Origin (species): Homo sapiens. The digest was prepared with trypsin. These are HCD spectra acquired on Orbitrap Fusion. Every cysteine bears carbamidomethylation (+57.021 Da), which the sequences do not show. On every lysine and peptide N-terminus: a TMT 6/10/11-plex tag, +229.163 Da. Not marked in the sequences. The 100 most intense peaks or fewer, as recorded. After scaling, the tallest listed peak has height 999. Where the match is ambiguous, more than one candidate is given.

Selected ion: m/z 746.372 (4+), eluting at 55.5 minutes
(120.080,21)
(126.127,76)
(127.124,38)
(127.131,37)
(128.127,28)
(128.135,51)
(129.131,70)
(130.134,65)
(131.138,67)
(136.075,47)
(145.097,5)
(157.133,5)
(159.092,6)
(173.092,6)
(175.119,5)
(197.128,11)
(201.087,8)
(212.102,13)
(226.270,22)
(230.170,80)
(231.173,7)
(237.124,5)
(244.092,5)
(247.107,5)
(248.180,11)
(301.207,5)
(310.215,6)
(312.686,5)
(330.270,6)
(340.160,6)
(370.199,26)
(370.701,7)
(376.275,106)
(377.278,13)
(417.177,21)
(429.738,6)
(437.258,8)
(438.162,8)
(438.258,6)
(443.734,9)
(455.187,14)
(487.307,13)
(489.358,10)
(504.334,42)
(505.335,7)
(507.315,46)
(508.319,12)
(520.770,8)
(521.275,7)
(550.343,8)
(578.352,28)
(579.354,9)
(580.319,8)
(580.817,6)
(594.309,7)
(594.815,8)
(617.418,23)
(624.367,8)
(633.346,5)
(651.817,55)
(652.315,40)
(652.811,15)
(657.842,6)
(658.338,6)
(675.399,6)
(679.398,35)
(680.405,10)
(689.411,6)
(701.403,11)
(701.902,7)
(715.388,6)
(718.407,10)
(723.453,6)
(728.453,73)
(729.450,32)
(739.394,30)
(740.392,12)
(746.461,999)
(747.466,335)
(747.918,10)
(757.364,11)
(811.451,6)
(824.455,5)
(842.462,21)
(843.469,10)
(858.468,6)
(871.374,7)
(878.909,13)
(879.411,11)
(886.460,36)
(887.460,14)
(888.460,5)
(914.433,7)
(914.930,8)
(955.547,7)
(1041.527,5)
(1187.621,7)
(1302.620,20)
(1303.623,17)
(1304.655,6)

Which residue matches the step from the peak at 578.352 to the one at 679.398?
Delta = 101.046; match: threonine (T) (residue mass 101.048).

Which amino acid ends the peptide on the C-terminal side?
That is lysine (K).

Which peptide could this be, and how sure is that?
GSIHDFPGFDPNQDAEALYTAMK [secure]

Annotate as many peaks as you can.
ion	m/z
imm F	120.08
reporter	126.13
reporter	127.12
reporter	127.13
reporter	128.13
reporter	128.14
reporter	129.13
reporter	130.13
reporter	131.14
imm Y	136.08
TA-CO internal	145.10
TA internal	173.09
AE internal	201.09
PN internal	212.10
intact tag	230.17
intact tag isotope	231.17
QD internal	244.09
b4++	312.69
PNQ internal	340.16
b5++	370.20
b5++ isotope	370.70
y1+	376.28
y1+ isotope	377.28
DFPG internal	417.18
b6++	443.73
DPNQ internal	455.19
b3+	487.31
y2+	507.32
y2+ isotope	508.32
b8++	520.77
b8++ isotope	521.28
y3+	578.35
y3+ isotope	579.35
b9++	594.31
b9++ isotope	594.82
b4+	624.37
b10++	651.82
b10++ isotope	652.32
y4+	679.40
y4+ isotope	680.41
b5+	739.39
b5+ isotope	740.39
b12++	757.36
y5-H2O+	824.46
y5+	842.46
y5+ isotope	843.47
a6+	858.47
b14++	878.91
b14++ isotope	879.41
b6+	886.46
b6+ isotope	887.46
b6+ 2nd isotope	888.46
b15++	914.43
b15++ isotope	914.93
y6+	955.55
b10+	1302.62
b10+ isotope	1303.62

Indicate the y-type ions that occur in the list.
y1, y2, y3, y4, y5 and y6.